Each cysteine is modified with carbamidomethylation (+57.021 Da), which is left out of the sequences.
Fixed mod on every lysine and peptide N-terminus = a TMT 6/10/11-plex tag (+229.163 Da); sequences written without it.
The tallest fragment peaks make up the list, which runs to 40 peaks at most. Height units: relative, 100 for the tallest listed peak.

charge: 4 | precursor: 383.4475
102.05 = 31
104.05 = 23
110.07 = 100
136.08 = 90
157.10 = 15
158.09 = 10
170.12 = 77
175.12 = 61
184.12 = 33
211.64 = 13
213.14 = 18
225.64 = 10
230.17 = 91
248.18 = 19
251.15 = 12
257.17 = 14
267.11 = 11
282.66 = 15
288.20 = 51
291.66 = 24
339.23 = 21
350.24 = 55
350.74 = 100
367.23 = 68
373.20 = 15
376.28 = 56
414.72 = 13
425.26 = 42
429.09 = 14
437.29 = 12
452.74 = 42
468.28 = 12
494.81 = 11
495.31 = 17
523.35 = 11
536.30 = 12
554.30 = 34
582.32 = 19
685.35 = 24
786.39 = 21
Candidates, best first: {"HTNYTMEHIR": "toss-up", "HTNYTMEHLR": "toss-up"}
Mass alone cannot separate the I and L versions.
Precursor neutral mass: 1529.761 Da
Fragment assignments under the best match:
| m/z | ion |
|---|---|
| 102.05 | immonium E |
| 104.05 | immonium M |
| 110.07 | immonium H |
| 136.08 | immonium Y |
| 158.09 | y(1)-NH3 |
| 175.12 | y(1) |
| 184.12 | b(1) 2+ |
| 213.14 | y(3) 2+ |
| 225.64 | b(2)-H2O 2+ |
| 230.17 | tag ion |
| 251.15 | internal HI |
| 267.11 | internal EH |
| 282.66 | b(3)-H2O 2+ |
| 288.20 | y(2) |
| 291.66 | b(3) 2+ |
| 339.23 | a(1) |
| 367.23 | b(1) |
| 373.20 | b(4) 2+ |
| 414.72 | b(5)-H2O 2+ |
| 425.26 | y(3) |
| 468.28 | b(2) |
| 536.30 | y(4)-H2O |
| 554.30 | y(4) |
| 582.32 | b(3) |
| 685.35 | y(5) |
| 786.39 | y(6) |

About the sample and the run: The analysed material came from Rattus norvegicus. The peptides result from digestion with trypsin. Spectra from LTQ Orbitrap Elite.